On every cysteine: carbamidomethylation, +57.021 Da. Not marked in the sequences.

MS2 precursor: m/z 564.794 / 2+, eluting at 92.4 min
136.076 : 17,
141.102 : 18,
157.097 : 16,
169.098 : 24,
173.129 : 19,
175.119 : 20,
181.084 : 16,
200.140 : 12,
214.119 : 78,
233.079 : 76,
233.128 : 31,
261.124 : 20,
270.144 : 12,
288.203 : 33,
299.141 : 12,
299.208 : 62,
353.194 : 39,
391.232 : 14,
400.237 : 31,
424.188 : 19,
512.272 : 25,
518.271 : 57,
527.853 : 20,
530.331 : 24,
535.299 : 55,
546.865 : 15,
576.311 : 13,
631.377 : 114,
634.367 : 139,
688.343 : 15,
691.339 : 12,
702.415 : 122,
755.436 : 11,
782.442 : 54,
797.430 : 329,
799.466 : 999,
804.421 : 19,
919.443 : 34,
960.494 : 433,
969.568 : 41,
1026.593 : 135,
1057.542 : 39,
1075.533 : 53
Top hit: APYYVW(kyn)IGR
Certainty: 0.85
PTMs: oxidation to kynurenine on W6
Elemental formula: C55H77N13O13
Calculated monoisotopic mass: 1127.5764 Da
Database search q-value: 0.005
Neutral mass: 1127.573 Da
What each peak is:
| m/z | ion |
|---|---|
| 175.12 | y1 |
| 535.30 | y4 |
| 634.37 | y5 |
| 797.43 | y6 |
| 960.49 | y7 |
| 1057.54 | y8 |
| 169.10 | b2 |
| 518.27 | y4-NH3 |
| 141.10 | a2 |
| 424.19 | internal PYY |
| 136.08 | imm Y |

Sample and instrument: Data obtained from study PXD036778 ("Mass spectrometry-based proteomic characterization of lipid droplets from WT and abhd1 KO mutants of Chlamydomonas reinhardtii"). Organism: Chlamydomonas reinhardtii. Lipid droplets were isolated from nitrogen-starved Chlamydomonas reinhardtii wild type and two abhd1 insertional knockout mutants. Label-free proteomics compares the LD protein composition between the mutants and wild type, with three replicates each. The sample: material: isolated lipid droplets; treatment: nitrogen starvation; genotype: abhd1-1 knockout. Peptides were produced with trypsin as the protease. The peptides were measured on Q Exactive HF.